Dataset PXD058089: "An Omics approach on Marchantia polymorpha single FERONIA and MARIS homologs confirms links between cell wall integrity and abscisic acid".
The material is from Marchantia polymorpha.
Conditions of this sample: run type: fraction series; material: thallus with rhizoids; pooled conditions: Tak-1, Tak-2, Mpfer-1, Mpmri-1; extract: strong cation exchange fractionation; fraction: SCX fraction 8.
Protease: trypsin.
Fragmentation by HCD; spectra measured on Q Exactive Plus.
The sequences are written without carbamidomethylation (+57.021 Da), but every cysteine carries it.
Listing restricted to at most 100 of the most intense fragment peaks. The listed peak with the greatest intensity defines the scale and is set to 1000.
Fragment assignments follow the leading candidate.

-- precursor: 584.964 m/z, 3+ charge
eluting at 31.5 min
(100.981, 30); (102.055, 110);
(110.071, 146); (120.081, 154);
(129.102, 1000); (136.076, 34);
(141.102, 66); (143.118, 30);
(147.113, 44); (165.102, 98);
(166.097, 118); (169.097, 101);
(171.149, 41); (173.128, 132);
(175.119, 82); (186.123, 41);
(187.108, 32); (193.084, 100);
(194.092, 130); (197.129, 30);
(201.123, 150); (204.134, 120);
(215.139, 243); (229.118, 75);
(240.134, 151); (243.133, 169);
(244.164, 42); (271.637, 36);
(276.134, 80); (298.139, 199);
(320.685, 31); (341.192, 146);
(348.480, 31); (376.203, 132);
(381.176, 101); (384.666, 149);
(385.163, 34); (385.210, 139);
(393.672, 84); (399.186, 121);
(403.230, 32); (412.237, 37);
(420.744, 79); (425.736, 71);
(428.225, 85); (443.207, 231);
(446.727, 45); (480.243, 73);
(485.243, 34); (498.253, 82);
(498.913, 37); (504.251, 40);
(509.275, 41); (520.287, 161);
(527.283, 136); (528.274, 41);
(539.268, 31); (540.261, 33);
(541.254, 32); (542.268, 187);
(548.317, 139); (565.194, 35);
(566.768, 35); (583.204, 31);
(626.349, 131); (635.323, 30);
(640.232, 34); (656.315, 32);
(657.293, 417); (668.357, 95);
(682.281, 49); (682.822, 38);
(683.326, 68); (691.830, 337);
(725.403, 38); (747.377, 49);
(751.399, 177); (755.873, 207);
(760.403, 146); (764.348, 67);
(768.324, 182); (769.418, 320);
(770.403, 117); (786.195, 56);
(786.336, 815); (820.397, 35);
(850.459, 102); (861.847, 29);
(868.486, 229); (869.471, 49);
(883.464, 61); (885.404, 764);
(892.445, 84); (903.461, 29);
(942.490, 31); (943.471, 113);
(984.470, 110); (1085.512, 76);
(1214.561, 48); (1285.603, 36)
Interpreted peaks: 147.11 is y1 +K; 204.13 is y2 +G; 341.19 is y3 +H; 428.23 is y4 +S; 542.27 is y5 +N; 271.64 is y5++; 657.29 is y6 +D; 786.34 is y7 +E; 393.67 is y7++; 885.40 is y8 +V; 443.21 is y8++; 984.47 is y9 +V; 1085.51 is y10 +T; 1214.56 is y11 +E; 1285.60 is y12 +A; 691.83 is y13++ +P; 755.87 is y14++ +K; 504.25 is y14+++; 820.40 is y15++ +E; 243.13 is b2 +LE; 668.36 is b6; 385.21 is b7++ +T; 129.10 is y1-H2O; 186.12 is y2-H2O; 187.11 is y2-NH3; 768.32 is y7-H2O; 384.67 is y7-H2O++; 385.16 is y7-NH3++; 682.82 is y13-H2O++; 751.40 is b7-H2O; 376.20 is b7-H2O++; 850.46 is b8-H2O; 425.74 is b8-H2O++; 215.14 is a2; 141.10 is PA-CO internal; 169.10 is PA internal; 173.13 is TV-CO internal; 201.12 is TV internal; 229.12 is VE internal; 298.14 is PAE internal; 399.19 is PAET internal; 498.25 is PAETV internal; 102.06 is immonium E; 110.07 is immonium H
Possible identities:
- LEKPAETVVEDNSHGK | 0.99
Mods: none
Calculated mass: 1751.8690 Da
Share of listed intensity explained: 65%
Cleavages seen: 15 of 15
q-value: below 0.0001
Observed mass: 1751.870 Da
Order not shown by the fragments: none